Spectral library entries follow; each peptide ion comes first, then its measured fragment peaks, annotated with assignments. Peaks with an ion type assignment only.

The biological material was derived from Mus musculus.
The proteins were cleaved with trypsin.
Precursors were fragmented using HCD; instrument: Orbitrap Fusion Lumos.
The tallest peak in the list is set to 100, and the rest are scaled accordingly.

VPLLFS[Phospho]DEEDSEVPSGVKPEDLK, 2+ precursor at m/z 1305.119
[1442.657:14] <b13-H3PO4>
[1384.738:18] <y13>
[1343.591:14] <b12-H3PO4>
[1256.126:45] <precursor-H3PO4++>
[1206.598:15] <y22-H3PO4++>
[1168.661:11] <y11>
[1069.585:100] <y10>
[1051.572:15] <y10-H2O>
[1012.503:9] <b9-H3PO4>
[729.415:27] <y6>
[639.382:8] <b6-H3PO4>
[601.319:74] <y5>
[583.311:12] <y5-H2O>
[471.296:8] <internal-PLLF>
[469.275:11] <internal-PSGVK>
[455.214:14] <internal-PEDL>
[423.297:19] <b4>
[395.301:13] <a4>
[341.180:14] <internal-VPSG>
[324.229:23] <internal-PLL>
[310.213:17] <b3>
[292.201:10] <b3-H2O>
[260.197:9] <y2>
[211.144:17] <internal-PL>
[197.128:23] <b2>
How sure: 98%